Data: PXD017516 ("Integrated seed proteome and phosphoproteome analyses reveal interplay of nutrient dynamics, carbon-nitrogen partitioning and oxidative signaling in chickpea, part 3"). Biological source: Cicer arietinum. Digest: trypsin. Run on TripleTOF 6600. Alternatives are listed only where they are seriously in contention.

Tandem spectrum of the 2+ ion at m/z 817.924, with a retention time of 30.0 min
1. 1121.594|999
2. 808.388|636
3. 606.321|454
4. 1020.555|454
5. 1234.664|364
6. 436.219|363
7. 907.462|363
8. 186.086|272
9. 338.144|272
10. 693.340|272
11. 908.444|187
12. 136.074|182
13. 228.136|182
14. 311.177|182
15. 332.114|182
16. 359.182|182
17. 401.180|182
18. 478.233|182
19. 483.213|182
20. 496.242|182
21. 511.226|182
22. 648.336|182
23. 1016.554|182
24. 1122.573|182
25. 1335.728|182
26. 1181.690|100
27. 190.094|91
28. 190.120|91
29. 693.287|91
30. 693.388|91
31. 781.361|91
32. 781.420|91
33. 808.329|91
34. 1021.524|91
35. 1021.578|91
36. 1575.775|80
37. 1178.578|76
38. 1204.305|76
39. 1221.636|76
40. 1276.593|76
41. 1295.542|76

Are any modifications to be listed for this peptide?
No modification to report.

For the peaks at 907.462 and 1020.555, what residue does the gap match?
The gap comes to 113.093. The residue that fits is leucine or isoleucine (L/I), residue mass 113.084.

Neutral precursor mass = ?
In daltons, 1633.833, from (m/z − 1.00728) × 2.

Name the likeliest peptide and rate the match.
ANNTLTIVDSGIGMTK [secure]

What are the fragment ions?
- b2, 186.086
- internal GIG, 228.136
- b4, 401.180
- y4, 436.219
- b5-H2O, 496.242
- y6, 606.321
- y8, 808.388
- y9, 907.462
- y10, 1020.555
- y11, 1121.594
- y12, 1234.664
- y13, 1335.728

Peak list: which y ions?
y4, y6, y8, y9, y10, y11, y12 and y13.